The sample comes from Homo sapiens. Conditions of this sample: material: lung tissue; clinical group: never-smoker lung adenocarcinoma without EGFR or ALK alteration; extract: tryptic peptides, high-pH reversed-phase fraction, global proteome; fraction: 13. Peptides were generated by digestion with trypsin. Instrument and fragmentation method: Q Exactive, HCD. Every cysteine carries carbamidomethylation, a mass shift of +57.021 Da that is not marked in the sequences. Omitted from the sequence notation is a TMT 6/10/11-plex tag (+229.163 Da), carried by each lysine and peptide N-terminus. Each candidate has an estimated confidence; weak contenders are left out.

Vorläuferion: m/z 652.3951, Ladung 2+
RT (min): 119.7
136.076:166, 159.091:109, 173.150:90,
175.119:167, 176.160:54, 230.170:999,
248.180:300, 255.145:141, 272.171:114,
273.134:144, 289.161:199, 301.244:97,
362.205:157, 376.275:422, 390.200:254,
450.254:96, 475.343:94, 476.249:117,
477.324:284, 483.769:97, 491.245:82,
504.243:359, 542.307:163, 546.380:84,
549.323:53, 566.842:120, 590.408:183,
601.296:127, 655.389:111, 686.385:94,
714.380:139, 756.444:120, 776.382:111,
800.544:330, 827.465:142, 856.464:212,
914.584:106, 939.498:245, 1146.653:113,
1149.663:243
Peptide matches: {"CNPIITK": "confident"}
Modified residues: only the fixed ones | Theoretical neutral mass: 1302.7735 Da | Backbone bonds with an ion: 6 of 6 | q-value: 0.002 | Stretches of unproven order: none
Explained peaks:
136.076:166 "?", 159.091:109 "?", 173.150:90 "?",
175.119:167 "?", 176.160:54 "?", 230.170:999 "cleaved tag",
248.180:300 "?", 255.145:141 "?", 272.171:114 "?",
273.134:144 "?", 289.161:199 "?", 301.244:97 "?",
362.205:157 "a(1)", 376.275:422 "y(1)", 390.200:254 "b(1)",
450.254:96 "?", 475.343:94 "?", 476.249:117 "a(2)",
477.324:284 "y(2)", 483.769:97 "?", 491.245:82 "?",
504.243:359 "b(2)", 542.307:163 "?", 546.380:84 "?",
549.323:53 "?", 566.842:120 "?", 590.408:183 "y(3)",
601.296:127 "b(3)", 655.389:111 "?", 686.385:94 "a(4)",
714.380:139 "b(4)", 756.444:120 "?", 776.382:111 "?",
800.544:330 "y(5)", 827.465:142 "b(5)", 856.464:212 "?",
914.584:106 "y(6)", 939.498:245 "?", 1146.653:113 "?",
1149.663:243 "?"